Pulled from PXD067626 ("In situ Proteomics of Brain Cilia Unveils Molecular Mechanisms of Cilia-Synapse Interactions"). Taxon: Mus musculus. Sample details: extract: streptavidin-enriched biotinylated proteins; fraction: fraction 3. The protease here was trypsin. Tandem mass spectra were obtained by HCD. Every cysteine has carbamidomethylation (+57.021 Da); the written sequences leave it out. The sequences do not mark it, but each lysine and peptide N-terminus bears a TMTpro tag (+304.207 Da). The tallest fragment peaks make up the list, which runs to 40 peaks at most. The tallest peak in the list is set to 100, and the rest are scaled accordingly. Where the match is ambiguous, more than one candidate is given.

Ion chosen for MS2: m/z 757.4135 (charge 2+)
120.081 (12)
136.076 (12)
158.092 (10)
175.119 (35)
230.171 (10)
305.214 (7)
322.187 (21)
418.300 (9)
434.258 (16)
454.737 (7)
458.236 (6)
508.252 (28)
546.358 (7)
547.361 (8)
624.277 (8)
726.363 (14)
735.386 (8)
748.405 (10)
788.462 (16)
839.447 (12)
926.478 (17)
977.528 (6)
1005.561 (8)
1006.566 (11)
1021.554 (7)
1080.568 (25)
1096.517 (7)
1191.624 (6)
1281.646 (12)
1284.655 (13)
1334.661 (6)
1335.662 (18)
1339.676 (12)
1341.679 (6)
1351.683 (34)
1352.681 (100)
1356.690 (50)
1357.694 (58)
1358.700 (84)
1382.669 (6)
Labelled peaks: y1+ +R 175.12, y7+ 788.46, y9+ +YE 1080.57, b1+ +E 434.26, b3+ +YE 726.36, b4+ +I 839.45, b5+ +S 926.48, y1-NH3+ 158.09, y4-NH3+ 458.24, b6-H2O+ 1021.55, precursor-H2O++ 748.41, immonium Y 136.08, whole tag 305.21
Plausible peptides:
1. EYEISLNSVR [0.99]
Chemical formula: C60[13C]7H109N15[15N]2O22 | Calculated mass: 1512.8109 Da | Precursor mass error: +1.0 ppm | Backbone bonds with an ion: 5 of 9 | Taxon: Mus musculus